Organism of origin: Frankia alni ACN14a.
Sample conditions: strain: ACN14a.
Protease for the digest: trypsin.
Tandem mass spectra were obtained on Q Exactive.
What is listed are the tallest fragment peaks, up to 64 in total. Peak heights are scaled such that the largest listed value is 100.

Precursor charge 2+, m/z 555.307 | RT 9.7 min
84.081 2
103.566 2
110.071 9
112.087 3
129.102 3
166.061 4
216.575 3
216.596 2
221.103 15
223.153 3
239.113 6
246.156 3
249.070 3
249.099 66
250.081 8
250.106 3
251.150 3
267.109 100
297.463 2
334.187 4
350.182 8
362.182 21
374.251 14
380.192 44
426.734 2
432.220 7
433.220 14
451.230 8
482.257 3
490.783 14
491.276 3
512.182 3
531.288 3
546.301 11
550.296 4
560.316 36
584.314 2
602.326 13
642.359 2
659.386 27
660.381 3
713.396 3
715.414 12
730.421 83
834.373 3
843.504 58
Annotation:
y3 374.251
y5 560.316
y6 659.386
y7 730.421
y8 843.504
y9++ 490.783
b2 267.109
b3 380.192
b4 451.230
b5 550.296
b9++ 482.257
y1-H2O 129.102
y6-NH3 642.359
y7-NH3 713.396
b2-H2O 249.099
b3-H2O 362.182
b4-H2O 433.220
a2 239.113
prec-H2O++ 546.301
internal HI 251.150
imm. K-NH3 84.081
imm. H 110.071
imm. R-NH3 112.087
Top hit: EHIAVGEARK 99%
Mods: none
Molecular formula: C47H80N16O15
Bond coverage: 7 of 9
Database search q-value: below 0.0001
Source protein: Small ribosomal subunit protein uS2 (rpsB, Q0RDQ4)
Protein positions: 169-178
Neutral mass: 1108.599 Da
Order not fixed by the main ion series: G6-E7, A8-R9